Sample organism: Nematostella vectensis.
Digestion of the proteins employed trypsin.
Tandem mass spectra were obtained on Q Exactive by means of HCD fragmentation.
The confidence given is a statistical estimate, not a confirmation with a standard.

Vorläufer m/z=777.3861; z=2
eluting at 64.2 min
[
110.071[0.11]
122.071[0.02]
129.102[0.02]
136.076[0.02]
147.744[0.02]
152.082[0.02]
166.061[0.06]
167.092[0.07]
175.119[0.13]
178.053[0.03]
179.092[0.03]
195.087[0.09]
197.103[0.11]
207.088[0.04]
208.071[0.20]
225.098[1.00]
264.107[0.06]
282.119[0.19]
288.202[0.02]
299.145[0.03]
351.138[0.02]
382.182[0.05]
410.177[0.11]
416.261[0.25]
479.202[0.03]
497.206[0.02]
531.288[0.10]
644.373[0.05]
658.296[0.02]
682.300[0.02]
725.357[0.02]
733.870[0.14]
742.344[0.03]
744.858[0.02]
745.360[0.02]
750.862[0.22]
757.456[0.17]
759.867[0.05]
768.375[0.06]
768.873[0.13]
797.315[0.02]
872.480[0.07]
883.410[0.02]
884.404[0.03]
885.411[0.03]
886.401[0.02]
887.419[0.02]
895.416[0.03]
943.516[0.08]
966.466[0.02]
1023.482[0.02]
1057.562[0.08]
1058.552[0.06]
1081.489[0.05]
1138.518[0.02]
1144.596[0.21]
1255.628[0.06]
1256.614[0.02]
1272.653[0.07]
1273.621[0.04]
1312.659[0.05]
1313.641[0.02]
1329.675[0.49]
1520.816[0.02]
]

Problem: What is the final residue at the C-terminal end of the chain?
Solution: Arginine, symbol R.

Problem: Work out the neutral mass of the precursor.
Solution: Neutral mass: 1552.758 Da; formula: (m/z − 1.00728) × 2.

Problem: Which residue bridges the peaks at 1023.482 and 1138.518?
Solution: The peaks are 115.036 apart, matching aspartate (D) with residue mass 115.027.

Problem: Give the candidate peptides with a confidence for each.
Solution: SHGQSNADLIDQLR
Confidence: high

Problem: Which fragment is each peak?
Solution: 175.119 = y1 +R, 288.202 = y2 +L, 416.261 = y3 +Q, 531.288 = y4 +D, 644.373 = y5 +I, 757.456 = y6 +L, 872.480 = y7 +D, 943.516 = y8 +A, 1057.562 = y9 +N, 1144.596 = y10 +S, 1272.653 = y11 +Q, 1329.675 = y12 +G, 733.870 = y13(2+) +H, 225.098 = b2 +SH, 282.119 = b3 +G, 410.177 = b4 +Q, 497.206 = b5 +S, 797.315 = b8 +NAD, 1023.482 = b10 +LI, 1138.518 = b11 +D, 1255.628 = y11-17, 1312.659 = y12-17, 725.357 = y13-17(2+), 207.088 = b2-18, 264.107 = b3-18, 479.202 = b5-18, 197.103 = a2, 382.182 = a4, 768.375 = parent-18(2+), 768.873 = parent-17(2+), 167.092 = internal HG-28, 195.087 = internal HG, 110.071 = imm H

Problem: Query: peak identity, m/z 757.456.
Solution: That peak, m/z 757.456, is y6: the last 6 residues (LIDQLR), charge 1+.

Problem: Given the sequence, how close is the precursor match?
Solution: Error -1.1 ppm vs. calculated m/z 777.3870.

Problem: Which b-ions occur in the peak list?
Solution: b2, b3, b4, b5, b8, b10 and b11.